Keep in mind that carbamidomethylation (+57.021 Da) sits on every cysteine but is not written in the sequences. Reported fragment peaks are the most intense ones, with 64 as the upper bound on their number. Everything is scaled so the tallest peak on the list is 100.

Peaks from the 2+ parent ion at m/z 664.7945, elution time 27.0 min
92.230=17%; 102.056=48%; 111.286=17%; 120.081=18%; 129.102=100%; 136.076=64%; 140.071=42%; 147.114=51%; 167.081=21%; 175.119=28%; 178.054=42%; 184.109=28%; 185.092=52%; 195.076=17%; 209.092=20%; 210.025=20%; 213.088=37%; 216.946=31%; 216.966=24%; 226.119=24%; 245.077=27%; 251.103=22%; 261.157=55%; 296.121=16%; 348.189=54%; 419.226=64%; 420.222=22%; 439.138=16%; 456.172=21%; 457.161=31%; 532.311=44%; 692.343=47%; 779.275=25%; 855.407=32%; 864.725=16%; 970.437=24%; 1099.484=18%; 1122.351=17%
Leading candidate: QTEDYCLASNK (prob. 99%)
Organism: Homo sapiens
Fragment annotation:
147.114: y1
261.157: y2
348.189: y3
419.226: y4
532.311: y5
692.343: y6
855.407: y7
970.437: y8
1099.484: y9
129.102: y1-H2O
213.088: b2-NH3
456.172: b4-H2O
457.161: b4-NH3
779.275: b6-H2O
245.077: internal ED
102.056: immonium E
136.076: immonium Y

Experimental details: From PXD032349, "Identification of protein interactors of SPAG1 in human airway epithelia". Source species: Homo sapiens. Digestion of the proteins employed trypsin. Instrument: Q Exactive HF; fragmentation: HCD.